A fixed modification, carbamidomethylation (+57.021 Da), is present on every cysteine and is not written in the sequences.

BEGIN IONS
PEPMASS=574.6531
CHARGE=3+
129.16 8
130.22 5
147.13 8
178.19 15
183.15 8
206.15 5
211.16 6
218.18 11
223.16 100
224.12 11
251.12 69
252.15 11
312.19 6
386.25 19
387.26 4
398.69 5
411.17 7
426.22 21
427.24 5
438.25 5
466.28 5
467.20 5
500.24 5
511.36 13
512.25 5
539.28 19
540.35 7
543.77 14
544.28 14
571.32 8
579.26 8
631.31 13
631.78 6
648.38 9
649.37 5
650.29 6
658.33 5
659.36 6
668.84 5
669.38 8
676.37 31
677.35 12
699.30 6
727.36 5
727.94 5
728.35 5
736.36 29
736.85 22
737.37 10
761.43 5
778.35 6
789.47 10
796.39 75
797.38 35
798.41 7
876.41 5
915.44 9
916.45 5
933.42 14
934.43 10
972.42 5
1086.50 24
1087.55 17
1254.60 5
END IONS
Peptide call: HLPLTNIHPQANPAAK
Match probability: 99%
Not ruled out: none in contention
Modified residues: none
Formula: C77H124N24O21
Theoretical neutral mass: 1720.9373 Da
Precursor error: +0.1 ppm
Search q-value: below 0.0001
Neutral mass: 1720.937 Da
Annotated peaks: 223.16 (a2), 796.39 (y8), 251.12 (b2), 797.38 (y8 M+1), 676.37 (b6), 736.36 (y14++), 386.25 (y4), 933.42 (y9), 544.28 (b5-H2O), 631.31 (y12++), 677.35 (b6 M+1), 218.18 (y2), 934.43 (y9 M+1), 789.47 (b7), 648.38 (a6), 571.32 (y6), 147.13 (y1), 129.16 (y1-H2O), 659.36 (b6-NH3), 699.30 (y7), 668.84 (b12++), 761.43 (a7), 500.24 (y5), 398.69 (y8++), 727.36 (y14-H2O++), 658.33 (b6-H2O), 387.26 (y4 M+1)

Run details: Source species: Trichodesmium erythraeum IMS101. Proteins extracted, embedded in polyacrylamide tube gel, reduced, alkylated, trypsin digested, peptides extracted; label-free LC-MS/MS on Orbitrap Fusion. Sample details: strain: IMS101. Proteins were digested with trypsin. Mass spectrometer: Orbitrap Fusion. The fragment scans are low resolution (about ±0.5 m/z).